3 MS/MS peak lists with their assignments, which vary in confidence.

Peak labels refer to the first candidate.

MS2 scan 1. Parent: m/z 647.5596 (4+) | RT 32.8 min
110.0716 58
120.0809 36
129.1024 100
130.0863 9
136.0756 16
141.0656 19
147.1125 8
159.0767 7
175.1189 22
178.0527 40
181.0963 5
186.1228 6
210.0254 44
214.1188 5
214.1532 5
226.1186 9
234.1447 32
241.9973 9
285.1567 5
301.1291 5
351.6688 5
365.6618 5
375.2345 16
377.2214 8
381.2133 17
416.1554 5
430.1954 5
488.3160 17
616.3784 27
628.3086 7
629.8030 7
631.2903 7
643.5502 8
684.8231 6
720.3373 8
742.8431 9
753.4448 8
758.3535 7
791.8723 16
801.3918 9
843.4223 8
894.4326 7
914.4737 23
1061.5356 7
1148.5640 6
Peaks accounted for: no assignments
Call: no peptide assigned

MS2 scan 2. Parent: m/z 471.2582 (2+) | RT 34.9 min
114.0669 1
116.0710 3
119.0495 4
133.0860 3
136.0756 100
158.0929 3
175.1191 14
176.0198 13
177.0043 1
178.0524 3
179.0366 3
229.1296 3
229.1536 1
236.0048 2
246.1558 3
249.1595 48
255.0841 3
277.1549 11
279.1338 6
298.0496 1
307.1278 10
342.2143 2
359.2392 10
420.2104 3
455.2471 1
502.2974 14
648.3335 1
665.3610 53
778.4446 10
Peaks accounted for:
mz,ion
136.08,immonium Y
158.09,y1-17
175.12,y1
229.13,y2-17
246.16,y2
249.16,a2
277.15,b2
279.13,internal YE[+14.0157]-28
307.13,internal YE[+14.0157]
342.21,y3-17
359.24,y3
420.21,internal LYE[+14.0157]
502.30,y4
648.33,y5-17
665.36,y5
778.44,y6
Call: YLYE[+14.0157]IAR
ID confidence: probable, 90%
Other contenders: nothing close

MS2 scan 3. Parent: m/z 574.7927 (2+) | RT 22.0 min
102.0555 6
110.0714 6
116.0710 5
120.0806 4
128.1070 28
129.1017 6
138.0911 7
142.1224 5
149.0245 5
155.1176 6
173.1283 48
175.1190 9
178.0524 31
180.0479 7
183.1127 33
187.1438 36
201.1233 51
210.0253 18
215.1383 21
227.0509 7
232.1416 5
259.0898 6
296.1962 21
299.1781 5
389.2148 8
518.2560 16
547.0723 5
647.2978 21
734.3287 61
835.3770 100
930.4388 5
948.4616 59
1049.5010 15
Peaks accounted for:
mz,ion
102.06,immonium E
173.13,a2
175.12,y1
183.11,b2-18
187.14,internal TL-28
201.12,b2
215.14,internal TL
259.09,internal EE
296.20,b3-18
389.21,y3
518.26,y4
647.30,y5
734.33,y6
835.38,y7
948.46,y8
1049.50,y9
Call: VTLTSEEE[+14.0157]AR
ID confidence: likely, 80%
Other contenders: VTLTSEE[+14.0157]EAR - unlikely, 5%
Source protein: L-lactate dehydrogenase A chain (LDHA, P00338)
Position in protein: 306-315

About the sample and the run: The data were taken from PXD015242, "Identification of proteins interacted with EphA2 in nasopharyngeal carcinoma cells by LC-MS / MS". Species of origin: Homo sapiens. NP-40 lysates of 5-8F cells; anti-EphA2 co-immunoprecipitation with Protein G-Sepharose; SDS-PAGE with Coomassie staining; gel bands excised and in-gel trypsin digested; nanoLC-MS/MS on Q Exactive; Mascot search against Swiss-Prot human. Protease: trypsin. Fragment spectra were generated by HCD and measured on Q Exactive.